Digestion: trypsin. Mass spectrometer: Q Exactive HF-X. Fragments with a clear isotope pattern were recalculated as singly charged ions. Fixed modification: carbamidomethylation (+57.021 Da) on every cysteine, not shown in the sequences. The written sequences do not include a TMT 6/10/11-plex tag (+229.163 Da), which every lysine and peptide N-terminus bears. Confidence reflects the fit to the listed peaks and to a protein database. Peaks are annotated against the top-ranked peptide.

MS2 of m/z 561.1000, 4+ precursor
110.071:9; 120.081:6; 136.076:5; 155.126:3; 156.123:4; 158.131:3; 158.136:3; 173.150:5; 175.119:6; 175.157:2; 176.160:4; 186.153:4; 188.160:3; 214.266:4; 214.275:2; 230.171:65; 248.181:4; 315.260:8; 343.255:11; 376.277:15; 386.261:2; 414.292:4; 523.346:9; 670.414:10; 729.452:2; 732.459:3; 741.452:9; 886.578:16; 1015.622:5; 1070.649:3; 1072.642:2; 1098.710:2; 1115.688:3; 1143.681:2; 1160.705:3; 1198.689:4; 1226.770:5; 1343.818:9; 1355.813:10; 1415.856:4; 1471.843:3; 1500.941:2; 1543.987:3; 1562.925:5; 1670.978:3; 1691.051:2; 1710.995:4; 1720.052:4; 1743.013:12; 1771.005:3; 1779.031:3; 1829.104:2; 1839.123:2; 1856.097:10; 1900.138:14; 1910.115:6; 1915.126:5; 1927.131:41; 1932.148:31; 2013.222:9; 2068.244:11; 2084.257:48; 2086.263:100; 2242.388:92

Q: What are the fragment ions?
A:
120.08 imm F
230.17 whole tag
315.26 a1
343.26 b1
376.28 y1
414.29 b2
523.35 y2
670.41 y3
741.45 y4
886.58 b4
1015.62 b5
1072.64 b6
1098.71 y5
1115.69 a7
1143.68 b7
1226.77 y7
1355.81 y8
1500.94 b8

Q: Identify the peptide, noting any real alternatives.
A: IAKDEGAKAFFK 99%

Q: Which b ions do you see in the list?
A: b1, b2, b4, b5, b6, b7 and b8.

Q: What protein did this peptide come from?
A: ADP/ATP translocase 1 (SLC25A4, P12235), residues 261 to 272.

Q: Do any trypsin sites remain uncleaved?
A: 2, on the C-terminal side of K3 and K8.

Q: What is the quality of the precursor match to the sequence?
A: That is an error of +0.2 ppm, since the calculated m/z is 561.0999.